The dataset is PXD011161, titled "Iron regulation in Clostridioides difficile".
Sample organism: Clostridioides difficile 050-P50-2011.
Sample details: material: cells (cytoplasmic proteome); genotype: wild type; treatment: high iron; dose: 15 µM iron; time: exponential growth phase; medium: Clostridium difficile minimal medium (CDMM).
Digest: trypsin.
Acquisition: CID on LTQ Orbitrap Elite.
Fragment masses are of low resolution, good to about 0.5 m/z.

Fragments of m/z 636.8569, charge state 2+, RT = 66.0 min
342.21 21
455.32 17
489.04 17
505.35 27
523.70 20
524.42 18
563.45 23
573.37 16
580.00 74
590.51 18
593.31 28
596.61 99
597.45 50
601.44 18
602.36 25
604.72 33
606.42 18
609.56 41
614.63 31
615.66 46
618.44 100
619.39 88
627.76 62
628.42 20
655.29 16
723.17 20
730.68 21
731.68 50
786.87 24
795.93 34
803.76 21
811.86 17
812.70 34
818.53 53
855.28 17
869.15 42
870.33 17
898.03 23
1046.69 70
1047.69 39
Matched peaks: 505.35 (y4), 618.44 (y5 +I), 731.68 (y6 +L), 818.53 (y7 +S), 1046.69 (y9 +DI), 342.21 (b3 +ILD), 455.32 (b4 +I), 601.44 (y5-17), 524.42 (b5-18), 627.76 (parent-18(2+)), 1047.69 (y9 iso1)
Possible peptides:
- ILDISLIEDNK, probability 99%
PTMs: none
Calculated monoisotopic mass: 1271.6973 Da
Order not fixed by the main ion series: E8-K11